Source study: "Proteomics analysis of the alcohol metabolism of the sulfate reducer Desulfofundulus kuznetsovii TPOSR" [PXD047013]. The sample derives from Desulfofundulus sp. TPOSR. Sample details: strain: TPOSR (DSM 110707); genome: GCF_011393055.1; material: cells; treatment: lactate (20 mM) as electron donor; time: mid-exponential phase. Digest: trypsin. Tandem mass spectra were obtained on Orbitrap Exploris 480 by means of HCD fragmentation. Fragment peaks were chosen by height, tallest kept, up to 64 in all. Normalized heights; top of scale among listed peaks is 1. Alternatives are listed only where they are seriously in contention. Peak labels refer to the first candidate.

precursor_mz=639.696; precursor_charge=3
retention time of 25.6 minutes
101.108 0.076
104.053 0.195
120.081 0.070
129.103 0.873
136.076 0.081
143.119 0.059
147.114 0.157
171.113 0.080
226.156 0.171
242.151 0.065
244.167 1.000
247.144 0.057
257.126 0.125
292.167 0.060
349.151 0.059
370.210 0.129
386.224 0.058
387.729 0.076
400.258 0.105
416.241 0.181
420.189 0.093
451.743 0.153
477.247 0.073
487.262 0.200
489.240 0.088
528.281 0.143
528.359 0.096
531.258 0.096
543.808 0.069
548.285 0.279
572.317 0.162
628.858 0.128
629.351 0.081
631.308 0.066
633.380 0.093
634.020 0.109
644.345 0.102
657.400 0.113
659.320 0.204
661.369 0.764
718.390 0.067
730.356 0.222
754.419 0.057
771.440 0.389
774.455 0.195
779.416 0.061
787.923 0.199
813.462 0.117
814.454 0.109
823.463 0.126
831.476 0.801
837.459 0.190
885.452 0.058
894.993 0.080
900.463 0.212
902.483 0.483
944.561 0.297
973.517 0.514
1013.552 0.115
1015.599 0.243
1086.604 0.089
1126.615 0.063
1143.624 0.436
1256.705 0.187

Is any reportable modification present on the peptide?
No.

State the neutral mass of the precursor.
The value is 1916.066 Da, the product of (m/z − 1.00728) and 3.

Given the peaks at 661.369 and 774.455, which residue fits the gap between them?
The gap amounts to 113.086; the matching residue is leucine or isoleucine (L/I) at residue mass 113.084.

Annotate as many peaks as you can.
| m/z | ion |
|---|---|
| 147.114 | y1 +K |
| 244.167 | y2 +P |
| 400.258 | y4 +GV |
| 657.400 | y6 +EK |
| 771.440 | y7 +N |
| 386.224 | y7^2 |
| 902.483 | y8 +M |
| 451.743 | y8^2 |
| 973.517 | y9 +A |
| 487.262 | y9^2 |
| 1086.604 | y10 +L |
| 543.808 | y10^2 |
| 1143.624 | y11 +G |
| 572.317 | y11^2 |
| 1256.705 | y12 +I |
| 628.858 | y12^2 |
| 813.462 | y16^2 |
| 894.993 | y17^2 +Y |
| 292.167 | b2 +KY |
| 477.247 | b4 +NA |
| 548.285 | b5 +A |
| 661.369 | b6 +I |
| 774.455 | b7 +I |
| 387.729 | b7^2 |
| 831.476 | b8 +G |
| 416.241 | b8^2 |
| 944.561 | b9 +L |
| 1015.599 | b10 +A |
| 787.923 | b15^2 |
| 837.459 | b16^2 +V |
| 129.103 | y1-H2O |
| 226.156 | y2-H2O |
| 754.419 | y7-NH3 |
| 885.452 | y8-NH3 |
| 531.258 | b5-NH3 |
| 644.345 | b6-NH3 |
| 814.454 | b8-NH3 |
| 779.416 | b15-NH3^2 |
| 101.108 | a1 |
| 634.020 | precursor-NH3^3 |
| 143.119 | internal IG-CO |
| 171.113 | internal IG |
| 242.151 | internal GLA |
| 257.126 | internal NAA |
| 349.151 | internal YNA |
| 370.210 | internal NAAI |
| 420.189 | internal YNAA |
| 104.053 | imm. M |
| 136.076 | imm. Y |

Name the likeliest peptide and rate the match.
KYNAAIIGLAMNEKGVPK [99%]

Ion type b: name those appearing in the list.
b2, b4, b5, b6, b7, b8, b9, b10, b15 and b16.